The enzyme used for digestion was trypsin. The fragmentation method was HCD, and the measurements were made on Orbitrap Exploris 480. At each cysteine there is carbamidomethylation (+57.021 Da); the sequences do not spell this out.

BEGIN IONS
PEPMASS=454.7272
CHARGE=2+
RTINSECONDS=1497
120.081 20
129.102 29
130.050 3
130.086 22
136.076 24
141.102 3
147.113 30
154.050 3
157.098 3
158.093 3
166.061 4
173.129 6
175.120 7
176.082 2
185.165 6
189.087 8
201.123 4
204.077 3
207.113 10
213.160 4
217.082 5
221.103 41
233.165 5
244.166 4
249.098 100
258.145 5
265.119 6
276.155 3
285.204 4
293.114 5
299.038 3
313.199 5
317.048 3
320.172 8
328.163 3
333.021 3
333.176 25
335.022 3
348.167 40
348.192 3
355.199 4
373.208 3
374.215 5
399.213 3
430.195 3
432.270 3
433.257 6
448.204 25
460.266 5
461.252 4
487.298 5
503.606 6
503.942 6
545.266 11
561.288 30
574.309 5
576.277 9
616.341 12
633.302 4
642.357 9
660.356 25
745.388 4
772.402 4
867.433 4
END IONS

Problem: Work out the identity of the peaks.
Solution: y1+ +K (147.113) | y2+ +E (276.155) | y3+ +G (333.176) | y4+ +D (448.204) | y5+ +I (561.288) | y6+ +V (660.356) | y7++ +H (399.213) | b2+ +[Gln->pyro-Glu]-QH (249.098) | b3+ +V (348.167) | b4+ +I (461.252) | b5+ +D (576.277) | b6+ +G (633.302) | y1-H2O+ (129.102) | y1-NH3+ (130.086) | y2-H2O+ (258.145) | y4-H2O+ (430.195) | a2+ (221.103) | a3+ (320.172) | a4+ (433.257) | int. VI-CO (185.165) | int. VI (213.160)

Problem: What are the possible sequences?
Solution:
1. [Gln->pyro-Glu]-QHVIDGEK | confident